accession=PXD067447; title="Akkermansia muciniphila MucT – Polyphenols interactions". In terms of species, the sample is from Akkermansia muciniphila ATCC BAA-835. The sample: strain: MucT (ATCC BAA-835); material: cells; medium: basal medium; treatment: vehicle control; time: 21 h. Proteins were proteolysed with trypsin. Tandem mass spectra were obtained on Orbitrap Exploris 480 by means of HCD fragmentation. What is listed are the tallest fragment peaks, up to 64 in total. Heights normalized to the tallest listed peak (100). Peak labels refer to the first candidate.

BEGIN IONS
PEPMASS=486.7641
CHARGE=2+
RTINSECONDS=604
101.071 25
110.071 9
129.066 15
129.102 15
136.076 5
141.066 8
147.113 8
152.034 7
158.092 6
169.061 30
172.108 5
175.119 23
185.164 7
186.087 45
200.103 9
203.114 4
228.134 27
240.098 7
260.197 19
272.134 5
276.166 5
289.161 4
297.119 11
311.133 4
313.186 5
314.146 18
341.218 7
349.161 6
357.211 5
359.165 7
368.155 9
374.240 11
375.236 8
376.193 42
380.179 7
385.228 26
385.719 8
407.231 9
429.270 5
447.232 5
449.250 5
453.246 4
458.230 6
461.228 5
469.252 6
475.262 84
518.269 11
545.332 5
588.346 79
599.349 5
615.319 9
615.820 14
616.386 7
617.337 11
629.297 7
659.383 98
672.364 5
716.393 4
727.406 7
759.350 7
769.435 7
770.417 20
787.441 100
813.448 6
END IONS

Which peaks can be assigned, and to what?
- 175.12: y1
- 447.23: y4
- 518.27: y5
- 617.34: y6
- 787.44: y8
- 129.07: b2
- 186.09: b3
- 769.44: y8-H2O
- 770.42: y8-NH3
- 101.07: a2
- 158.09: a3
- 228.13: internal-GGL
- 341.22: internal-GLVA

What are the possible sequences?
  AGGGLVAGQSR, 0.99

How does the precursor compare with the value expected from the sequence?
Theoretical m/z 486.7647; mass error -1.2 ppm.

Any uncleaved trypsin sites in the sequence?
None.

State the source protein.
YD repeat protein (Amuc_1143, B2UR84), residues 715 to 725.